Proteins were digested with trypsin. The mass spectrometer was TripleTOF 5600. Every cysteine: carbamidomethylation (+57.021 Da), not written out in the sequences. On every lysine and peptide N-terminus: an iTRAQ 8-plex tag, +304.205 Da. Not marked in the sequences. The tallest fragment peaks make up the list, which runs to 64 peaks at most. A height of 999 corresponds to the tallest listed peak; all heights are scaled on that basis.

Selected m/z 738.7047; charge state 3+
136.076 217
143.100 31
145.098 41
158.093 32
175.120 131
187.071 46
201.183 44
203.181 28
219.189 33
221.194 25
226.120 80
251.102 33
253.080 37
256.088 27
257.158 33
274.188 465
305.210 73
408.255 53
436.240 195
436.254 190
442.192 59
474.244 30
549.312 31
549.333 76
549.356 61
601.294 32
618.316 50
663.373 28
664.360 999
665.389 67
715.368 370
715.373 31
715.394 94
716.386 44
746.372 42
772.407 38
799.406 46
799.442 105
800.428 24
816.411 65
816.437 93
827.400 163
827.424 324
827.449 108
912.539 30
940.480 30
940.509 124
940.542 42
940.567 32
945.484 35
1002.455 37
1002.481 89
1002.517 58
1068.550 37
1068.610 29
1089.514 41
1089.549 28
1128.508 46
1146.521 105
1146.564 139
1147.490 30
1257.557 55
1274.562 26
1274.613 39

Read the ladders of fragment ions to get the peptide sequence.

The neutral mass is 2213.092 Da for the 3+ precursor at m/z 738.7047.

y ions, from the C-terminus, starting at water plus a proton (19.018):
y1 175.120: +156.102 = R
y2 274.188: +99.068 = V
y 618.316: +344.128 = an open gap
y 715.373: +97.057 = P
y 816.411: +101.038 = T
y 1002.481: +186.070 = a mass that would fit W, or A + D, or E + G
y 1089.514: +87.033 = S
y 1146.521: +57.007 = G
From the final y ion to the whole peptide (MH+): 1067.58 = an open gap

With a proton (1.007) as the starting point, the b ladder from the N-terminus reads:
b1 436.254: +435.247 = M with the terminal +304.21
b2 549.333: +113.079 = L/I
b3 664.360: +115.027 = D
b4 827.424: +163.064 = Y
b5 940.509: +113.085 = L/I
b6 1068.550: +128.041 = Q

That gives MLDYLQGS<gap 186.070>TP<gap 344.128>VR; these steps do not settle the rest. L is written for L/I.

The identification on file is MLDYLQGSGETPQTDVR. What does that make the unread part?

The gap of 186.070 is GE, calculated 186.064.
The gap of 344.128 is QTD, calculated 344.133.
Calculated mass 2213.094 Da; observed 2213.092 Da.

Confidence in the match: firm, 99%
Ion assignments:
* 175.12 = y1+
* 274.19 = y2+
* 618.32 = y5+
* 715.37 = y6+
* 816.41 = y7+
* 1002.48 = y9+
* 1089.51 = y10+
* 1146.52 = y11+
* 1274.61 = y12+
* 436.25 = b1+
* 549.33 = b2+
* 664.36 = b3+
* 827.42 = b4+
* 940.51 = b5+
* 1068.55 = b6+
* 158.09 = y1-NH3+
* 257.16 = y2-NH3+
* 601.29 = y5-NH3+
* 799.41 = y7-NH3+
* 1128.51 = y11-H2O+
* 1257.56 = y12-NH3+
* 408.26 = a1+
* 187.07 = int. GE
* 442.19 = int. PQTD
* 136.08 = immonium Y
* 305.21 = cleaved tag